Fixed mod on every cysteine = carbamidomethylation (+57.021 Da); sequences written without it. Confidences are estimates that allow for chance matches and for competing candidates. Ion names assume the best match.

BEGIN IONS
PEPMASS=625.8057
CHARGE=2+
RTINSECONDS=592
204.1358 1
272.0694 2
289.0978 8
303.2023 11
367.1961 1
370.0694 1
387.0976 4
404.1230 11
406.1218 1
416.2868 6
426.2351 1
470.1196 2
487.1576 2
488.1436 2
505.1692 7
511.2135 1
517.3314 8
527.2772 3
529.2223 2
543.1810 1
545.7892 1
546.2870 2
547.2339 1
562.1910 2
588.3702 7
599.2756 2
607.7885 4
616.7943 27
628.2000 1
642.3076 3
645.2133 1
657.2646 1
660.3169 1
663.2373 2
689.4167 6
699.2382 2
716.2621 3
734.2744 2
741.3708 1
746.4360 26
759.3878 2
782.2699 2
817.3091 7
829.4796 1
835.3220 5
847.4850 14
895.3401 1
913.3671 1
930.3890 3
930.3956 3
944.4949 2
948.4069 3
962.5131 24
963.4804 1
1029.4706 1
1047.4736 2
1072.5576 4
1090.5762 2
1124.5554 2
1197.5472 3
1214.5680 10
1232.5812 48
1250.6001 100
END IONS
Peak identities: 204.1358: y2+ | 272.0694: b2-NH3+ | 289.0978: b2+ | 303.2023: y3+ | 387.0976: b3-NH3+ | 404.1230: b3+ | 416.2868: y4+ | 487.1576: b4-H2O+ | 488.1436: b4-NH3+ | 505.1692: b4+ | 517.3314: y5+ | 545.7892: y11++ | 546.2870: y11++ 13C | 562.1910: b5+ | 588.3702: y6+ | 616.7943: precursor-H2O++ | 663.2373: b6+ | 689.4167: y7+ | 716.2621: b7-H2O+ | 734.2744: b7+ | 746.4360: y8+ | 817.3091: b8-H2O+ | 829.4796: y9-H2O+ | 835.3220: b8+ | 847.4850: y9+ | 930.3956: b9-H2O+ | 944.4949: y10-H2O+ | 948.4069: b9+ | 962.5131: y10+ | 1029.4706: b10-H2O+ | 1047.4736: b10+ | 1072.5576: y11-H2O+ | 1090.5762: y11+ | 1250.6001: precursor+
Peptide call: CQDTGTATIVGK (prob. 0.99)
Modifications: only the fixed ones
Molecular formula: C50H87N15O20S
Theoretical neutral mass: 1249.5973 Da
Precursor mass error: -0.3 ppm
Matched intensity: 75%
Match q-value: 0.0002
Protein's organism: Akkermansia muciniphila
Precursor neutral mass: 1249.597 Da
Cleavage: one end was not made by the enzyme

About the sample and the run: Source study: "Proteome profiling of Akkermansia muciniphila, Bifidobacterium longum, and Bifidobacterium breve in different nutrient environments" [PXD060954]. The biological source of the sample is Akkermansia muciniphila ATCC BAA-835. The proteins were cleaved with trypsin. Instrument = timsTOF Pro.